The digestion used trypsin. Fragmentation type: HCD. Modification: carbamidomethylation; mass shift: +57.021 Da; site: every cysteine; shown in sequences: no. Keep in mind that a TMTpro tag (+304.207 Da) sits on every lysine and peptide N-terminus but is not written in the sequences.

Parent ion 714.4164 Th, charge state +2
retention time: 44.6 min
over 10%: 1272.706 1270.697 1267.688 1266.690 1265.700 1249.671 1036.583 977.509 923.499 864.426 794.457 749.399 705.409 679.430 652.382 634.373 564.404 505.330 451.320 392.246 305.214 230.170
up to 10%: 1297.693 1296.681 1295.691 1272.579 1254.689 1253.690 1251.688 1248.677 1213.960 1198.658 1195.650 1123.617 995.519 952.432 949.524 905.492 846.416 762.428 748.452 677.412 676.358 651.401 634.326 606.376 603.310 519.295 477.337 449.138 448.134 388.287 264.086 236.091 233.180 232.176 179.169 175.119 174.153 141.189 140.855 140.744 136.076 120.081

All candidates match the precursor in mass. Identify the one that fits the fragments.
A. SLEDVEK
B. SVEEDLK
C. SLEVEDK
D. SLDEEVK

A: SLEDVEK. Tally of matched b and y ions: 10 for A, 8 for B, 8 for C and 8 for D.

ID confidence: strong
Fragment annotation: {"305.214": "tag ion", "392.246": "b1", "451.320": "y1", "477.337": "a2", "505.330": "b2", "606.376": "a3", "634.373": "b3", "679.430": "y3", "705.409": "parent-H2O++", "749.399": "b4", "794.457": "y4", "905.492": "y5-H2O", "923.499": "y5", "977.509": "b6", "1036.583": "y6"}